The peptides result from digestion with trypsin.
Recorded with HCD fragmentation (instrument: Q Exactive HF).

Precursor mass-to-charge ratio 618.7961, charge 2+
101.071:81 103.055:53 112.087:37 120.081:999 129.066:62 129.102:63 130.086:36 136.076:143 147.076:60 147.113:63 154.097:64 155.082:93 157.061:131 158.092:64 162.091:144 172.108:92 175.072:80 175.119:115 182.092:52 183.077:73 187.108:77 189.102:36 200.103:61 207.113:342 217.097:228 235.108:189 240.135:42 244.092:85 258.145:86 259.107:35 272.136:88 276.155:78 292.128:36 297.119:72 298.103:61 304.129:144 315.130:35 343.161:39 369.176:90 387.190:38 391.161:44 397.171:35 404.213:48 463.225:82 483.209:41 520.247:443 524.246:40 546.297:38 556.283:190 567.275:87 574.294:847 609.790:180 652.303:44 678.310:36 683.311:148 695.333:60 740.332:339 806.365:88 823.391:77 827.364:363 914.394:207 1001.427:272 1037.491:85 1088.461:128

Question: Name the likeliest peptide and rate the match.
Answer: QADVQQYQEK
Certainty: secure

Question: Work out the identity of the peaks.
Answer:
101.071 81 a1
103.055 53 none
112.087 37 none
120.081 999 none
129.066 62 none
129.102 63 y1-H2O
130.086 36 y1-NH3
136.076 143 Y immonium
147.076 60 none
147.113 63 y1
154.097 64 none
155.082 93 none
157.061 131 none
158.092 64 none
162.091 144 none
172.108 92 a2
175.072 80 none
175.119 115 none
182.092 52 b2-H2O
183.077 73 b2-NH3
187.108 77 none
189.102 36 none
200.103 61 b2
207.113 342 none
217.097 228 none
235.108 189 none
240.135 42 none
244.092 85 none
258.145 86 y2-H2O
259.107 35 none
272.136 88 none
276.155 78 y2
292.128 36 none
297.119 72 b3-H2O
298.103 61 b3-NH3
304.129 144 none
315.130 35 b3
343.161 39 internal DVQ
369.176 90 none
387.190 38 y3-NH3
391.161 44 none
397.171 35 b4-NH3
404.213 48 y3
463.225 82 none
483.209 41 none
520.247 443 none
524.246 40 b5-H2O
546.297 38 none
556.283 190 none
567.275 87 y4
574.294 847 none
609.790 180 parent-H2O²⁺
652.303 44 b6-H2O
678.310 36 y5-NH3
683.311 148 none
695.333 60 y5
740.332 339 none
806.365 88 y6-NH3
823.391 77 y6
827.364 363 none
914.394 207 none
1001.427 272 none
1037.491 85 y8
1088.461 128 none

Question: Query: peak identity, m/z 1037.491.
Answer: mz=1037.491; ion=y8; description=the last 8 residues (DVQQYQEK), charge 1+